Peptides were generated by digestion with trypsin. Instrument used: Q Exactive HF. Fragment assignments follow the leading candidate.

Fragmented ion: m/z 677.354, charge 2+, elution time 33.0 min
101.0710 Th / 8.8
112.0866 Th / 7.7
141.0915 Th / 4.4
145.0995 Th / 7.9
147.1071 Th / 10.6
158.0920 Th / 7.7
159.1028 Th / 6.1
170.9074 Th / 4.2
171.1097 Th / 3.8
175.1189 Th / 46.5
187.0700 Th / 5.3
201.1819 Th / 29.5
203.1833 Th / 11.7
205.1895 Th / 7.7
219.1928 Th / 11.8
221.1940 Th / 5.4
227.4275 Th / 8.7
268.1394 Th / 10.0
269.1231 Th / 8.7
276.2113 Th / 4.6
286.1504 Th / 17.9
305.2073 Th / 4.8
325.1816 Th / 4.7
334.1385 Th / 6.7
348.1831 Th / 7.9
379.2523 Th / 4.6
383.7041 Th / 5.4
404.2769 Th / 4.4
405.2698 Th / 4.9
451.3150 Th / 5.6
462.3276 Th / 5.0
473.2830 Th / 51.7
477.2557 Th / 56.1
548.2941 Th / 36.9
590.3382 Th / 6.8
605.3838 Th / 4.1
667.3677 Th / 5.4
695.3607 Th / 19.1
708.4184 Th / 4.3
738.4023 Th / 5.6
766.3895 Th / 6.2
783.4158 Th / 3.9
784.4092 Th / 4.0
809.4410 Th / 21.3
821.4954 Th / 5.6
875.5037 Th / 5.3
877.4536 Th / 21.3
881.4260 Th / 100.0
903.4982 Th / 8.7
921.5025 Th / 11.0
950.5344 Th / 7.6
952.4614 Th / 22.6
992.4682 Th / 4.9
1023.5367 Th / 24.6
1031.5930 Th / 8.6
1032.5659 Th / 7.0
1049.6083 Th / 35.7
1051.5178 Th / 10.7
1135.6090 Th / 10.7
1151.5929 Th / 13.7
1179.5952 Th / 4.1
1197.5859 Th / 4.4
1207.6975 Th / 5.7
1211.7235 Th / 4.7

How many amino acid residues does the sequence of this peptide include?
9 residues long.

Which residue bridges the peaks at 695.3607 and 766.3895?
The gap is 71.0288, which matches alanine (A), residue mass 71.0371.

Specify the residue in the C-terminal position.
Arginine, symbol R.

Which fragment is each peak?
101.0710 (Q immonium), 112.0866 (R-17 immonium), 158.0920 (y(1)-17), 171.1097 (int. AV), 175.1189 (y(1)), 187.0700 (int. AD), 286.1504 (y(2)-17), 334.1385 (int. FAD), 473.2830 (y(4)), 477.2557 (b(1)), 548.2941 (b(2)), 667.3677 (a(3)), 695.3607 (b(3)), 738.4023 (a(4)), 766.3895 (b(4)), 877.4536 (y(8)), 881.4260 (b(5)), 952.4614 (b(6)), 1023.5367 (a(7)), 1051.5178 (b(7)), 1151.5929 (a(8)), 1179.5952 (b(8))

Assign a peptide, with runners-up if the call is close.
(+304.21)-D(+57.02)AFADAVQR
Match confidence: 0.90

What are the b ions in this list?
b1, b2, b3, b4, b5, b6, b7 and b8.

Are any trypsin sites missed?
Zero.

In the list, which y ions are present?
y1, y4 and y8.